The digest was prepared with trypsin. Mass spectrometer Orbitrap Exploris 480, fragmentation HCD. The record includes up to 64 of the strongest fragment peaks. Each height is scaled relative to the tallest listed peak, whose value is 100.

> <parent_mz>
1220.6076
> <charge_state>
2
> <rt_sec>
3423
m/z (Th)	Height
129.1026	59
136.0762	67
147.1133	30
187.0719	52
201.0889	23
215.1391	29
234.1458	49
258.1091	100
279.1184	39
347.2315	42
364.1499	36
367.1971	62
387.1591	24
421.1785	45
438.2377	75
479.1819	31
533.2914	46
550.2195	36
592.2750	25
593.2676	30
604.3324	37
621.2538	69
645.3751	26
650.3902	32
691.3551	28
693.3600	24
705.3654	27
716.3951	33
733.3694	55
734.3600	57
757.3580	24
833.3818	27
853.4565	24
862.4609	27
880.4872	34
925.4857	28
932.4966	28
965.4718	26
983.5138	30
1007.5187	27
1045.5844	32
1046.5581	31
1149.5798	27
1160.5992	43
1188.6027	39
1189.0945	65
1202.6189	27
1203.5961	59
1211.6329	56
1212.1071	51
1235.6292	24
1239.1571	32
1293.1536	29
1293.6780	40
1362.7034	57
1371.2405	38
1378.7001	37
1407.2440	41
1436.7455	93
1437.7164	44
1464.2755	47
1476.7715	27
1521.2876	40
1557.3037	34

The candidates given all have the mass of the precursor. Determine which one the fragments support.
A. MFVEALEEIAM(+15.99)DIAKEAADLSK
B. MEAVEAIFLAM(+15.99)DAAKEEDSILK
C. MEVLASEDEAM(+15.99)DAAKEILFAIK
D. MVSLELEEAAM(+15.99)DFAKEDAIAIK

Answer: A, MFVEALEEIAM(+15.99)DIAKEAADLSK. Matches among the b and y ions: 12 for A, 1 for B, 1 for C and 1 for D.

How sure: very strong, 99%
Fragment annotation: 129.10 (y1-H2O), 147.11 (y1), 234.15 (y2), 258.11 (int(AAD)), 279.12 (b2), 347.23 (y3), 533.29 (y5), 604.33 (y6), 691.36 (b6), 733.37 (y7), 932.50 (y9), 1045.58 (y10), 1160.60 (y11), 1188.60 (precursor-CH4SO^2), 1189.09 (precursor-CH4SO^2 isotope), 1212.11 (precursor-NH3^2), 1378.70 (y13)